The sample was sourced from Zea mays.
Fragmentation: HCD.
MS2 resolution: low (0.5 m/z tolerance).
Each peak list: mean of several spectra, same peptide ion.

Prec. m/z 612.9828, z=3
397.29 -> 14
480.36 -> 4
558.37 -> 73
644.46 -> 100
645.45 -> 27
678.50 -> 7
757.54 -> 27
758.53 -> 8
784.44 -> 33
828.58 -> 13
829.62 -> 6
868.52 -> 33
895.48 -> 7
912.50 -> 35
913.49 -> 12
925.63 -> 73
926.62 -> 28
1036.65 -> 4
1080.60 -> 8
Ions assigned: 558.37 b6, 644.46 y6, 645.45 y6 isotope, 757.54 y7, 758.53 y7 isotope, 784.44 b8, 828.58 y8, 829.62 y8 isotope, 895.48 b9-NH3, 912.50 b9, 913.49 b9 isotope, 925.63 y9, 926.62 y9 isotope, 1036.65 y10-NH3, 1080.60 b11
First choice: KEN[Deamidated]GGAPEQPALPVAETK
Confidence: fairly confident, 90%
Matched intensity: 89% | Bonds covered: 6 of 17